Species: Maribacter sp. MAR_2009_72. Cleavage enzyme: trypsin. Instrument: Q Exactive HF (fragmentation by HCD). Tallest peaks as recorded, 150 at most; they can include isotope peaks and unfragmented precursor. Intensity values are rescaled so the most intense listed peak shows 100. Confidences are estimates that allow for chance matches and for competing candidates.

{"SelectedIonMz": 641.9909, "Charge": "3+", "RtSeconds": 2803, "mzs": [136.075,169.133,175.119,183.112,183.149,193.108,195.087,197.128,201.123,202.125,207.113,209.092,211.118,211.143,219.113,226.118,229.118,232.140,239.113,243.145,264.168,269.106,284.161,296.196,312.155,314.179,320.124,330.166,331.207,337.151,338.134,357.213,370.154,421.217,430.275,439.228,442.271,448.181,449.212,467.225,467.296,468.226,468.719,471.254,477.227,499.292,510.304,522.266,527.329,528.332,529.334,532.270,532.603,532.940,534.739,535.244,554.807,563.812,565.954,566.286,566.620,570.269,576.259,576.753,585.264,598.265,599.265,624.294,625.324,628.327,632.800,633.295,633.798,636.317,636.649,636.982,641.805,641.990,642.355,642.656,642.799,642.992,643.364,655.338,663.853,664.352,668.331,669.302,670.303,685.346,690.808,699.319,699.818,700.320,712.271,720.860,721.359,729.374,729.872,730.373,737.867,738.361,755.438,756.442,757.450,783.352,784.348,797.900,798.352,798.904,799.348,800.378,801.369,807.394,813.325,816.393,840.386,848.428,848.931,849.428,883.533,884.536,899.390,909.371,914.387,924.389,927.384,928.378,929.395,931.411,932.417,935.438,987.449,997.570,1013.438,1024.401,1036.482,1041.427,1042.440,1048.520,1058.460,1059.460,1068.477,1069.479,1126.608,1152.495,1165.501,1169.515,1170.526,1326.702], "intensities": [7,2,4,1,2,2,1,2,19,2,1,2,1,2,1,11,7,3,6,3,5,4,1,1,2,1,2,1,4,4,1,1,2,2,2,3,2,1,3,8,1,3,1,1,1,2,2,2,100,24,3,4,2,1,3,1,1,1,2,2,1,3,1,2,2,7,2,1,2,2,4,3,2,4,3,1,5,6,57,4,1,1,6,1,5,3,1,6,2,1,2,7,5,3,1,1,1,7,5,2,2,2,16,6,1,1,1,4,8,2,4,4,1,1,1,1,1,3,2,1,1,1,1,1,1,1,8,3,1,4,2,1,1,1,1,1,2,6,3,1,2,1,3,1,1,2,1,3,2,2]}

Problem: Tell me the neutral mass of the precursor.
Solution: The value is 1922.951 Da, the product of (m/z − 1.00728) and 3.

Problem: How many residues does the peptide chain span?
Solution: The peptide is 17 residues long.

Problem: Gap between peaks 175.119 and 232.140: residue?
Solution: The gap is 57.021, which matches glycine (G), residue mass 57.021.

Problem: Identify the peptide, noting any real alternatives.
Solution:
1. DLTHMAEENKLDPVVGR (0.99)

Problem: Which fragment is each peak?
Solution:
m/z 169.133: int. PV-CO
m/z 175.119: y1
m/z 197.128: int. PV
m/z 201.123: a2
m/z 202.125: a2 13C
m/z 211.118: int. TH-CO
m/z 229.118: b2
m/z 232.140: y2
m/z 239.113: int. TH
m/z 243.145: int. NK
m/z 264.168: y5++
m/z 269.106: int. HM
m/z 296.196: int. PVV
m/z 312.155: b3-H2O
m/z 314.179: y3-NH3
m/z 330.166: b3
m/z 331.207: y3
m/z 357.213: int. KLD
m/z 370.154: int. THM
m/z 430.275: y4
m/z 439.228: a4
m/z 442.271: y8++
m/z 449.212: b4-H2O
m/z 467.225: b4
m/z 468.226: b4 13C
m/z 471.254: int. NKLD
m/z 499.292: y9++
m/z 510.304: y5-NH3
m/z 527.329: y5
m/z 528.332: y5 13C
m/z 529.334: y5 13C2
m/z 532.270: y14+++
m/z 532.603: y14+++ 13C
m/z 532.940: y14+++ 13C2
m/z 554.807: y10-H2O++
m/z 563.812: y10++
m/z 565.954: y15+++
m/z 566.286: y15+++ 13C
m/z 566.620: y15+++ 13C2
m/z 570.269: a5
m/z 576.259: b10-H2O++
m/z 576.753: b10-NH3++
m/z 585.264: b10++
m/z 598.265: b5
m/z 599.265: b5 13C
m/z 625.324: y6-NH3
m/z 628.327: y11++
m/z 632.800: b11-H2O++
m/z 636.317: precursor-NH3+++
m/z 636.649: precursor-NH3+++ 13C
m/z 636.982: precursor-NH3+++ 13C2
m/z 641.990: precursor+++
m/z 655.338: y12-NH3++
m/z 663.853: y12++
m/z 664.352: y12++ 13C
m/z 669.302: b6
m/z 670.303: b6 13C
m/z 690.808: b12-NH3++
m/z 699.319: b12++
m/z 699.818: b12++ 13C
m/z 700.320: b12++ 13C2
m/z 720.860: y13-NH3++
m/z 721.359: y13-NH3++ 13C
m/z 729.374: y13++
m/z 729.872: y13++ 13C
m/z 730.373: y13++ 13C2
m/z 755.438: y7
m/z 756.442: y7 13C
m/z 757.450: y7 13C2
m/z 797.900: y14++
m/z 798.352: b7
m/z 799.348: b7 13C
m/z 848.428: y15++
m/z 848.931: y15++ 13C
m/z 849.428: y15++ 13C2
m/z 883.533: y8
m/z 884.536: y8 13C
m/z 899.390: a8
m/z 909.371: b8-H2O
m/z 927.384: b8
m/z 997.570: y9
m/z 1013.438: a9
m/z 1024.401: b9-NH3
m/z 1041.427: b9
m/z 1042.440: b9 13C
m/z 1126.608: y10
m/z 1152.495: b10-NH3
m/z 1169.515: b10
m/z 1170.526: b10 13C
m/z 1326.702: y12